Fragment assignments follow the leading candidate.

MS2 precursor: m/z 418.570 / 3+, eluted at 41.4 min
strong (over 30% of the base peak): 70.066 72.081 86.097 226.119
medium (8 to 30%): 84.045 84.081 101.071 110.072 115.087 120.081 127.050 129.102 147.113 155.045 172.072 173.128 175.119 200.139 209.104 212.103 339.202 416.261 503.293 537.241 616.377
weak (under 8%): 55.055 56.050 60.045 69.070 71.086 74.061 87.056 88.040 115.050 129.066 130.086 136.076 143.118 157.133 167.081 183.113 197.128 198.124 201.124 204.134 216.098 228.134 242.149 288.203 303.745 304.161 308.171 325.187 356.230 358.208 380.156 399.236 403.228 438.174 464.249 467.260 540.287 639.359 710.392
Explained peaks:
* 175.119 = y1
* 288.203 = y2
* 416.261 = y3
* 503.293 = y4
* 616.377 = y5
* 172.072 = b2
* 399.236 = y3-NH3
* 155.045 = b2-NH3
* 380.156 = b4-NH3
* 173.128 = internal-IS-CO
* 183.113 = internal-IS-H2O
* 198.124 = internal-PQ-CO
* 201.124 = internal-IS
* 212.103 = internal-NP
* 216.098 = internal-SQ
* 226.119 = internal-PQ
* 242.149 = internal-QI
* 339.202 = internal-PQI
* 467.260 = internal-PQIQ
* 60.045 = imm S
* 70.066 = imm P
* 84.045 = imm Q-NH3
* 86.097 = imm L/I
* 87.056 = imm N
* 101.071 = imm Q
Top candidate: GNPQIQISQLR - 99%
Modifications: none
Formula: C53H92N18O17
Monoisotopic mass: 1252.6888 Da
Matched intensity: 60%
Bonds covered: 6 of 10
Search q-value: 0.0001
Observed mass: 1252.688 Da

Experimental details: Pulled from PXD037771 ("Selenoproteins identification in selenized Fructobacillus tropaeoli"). Sample organism: Fructobacillus tropaeoli. Enzyme used for proteolysis: trypsin. The instrument was Q Exactive HF, and the fragmentation method was HCD.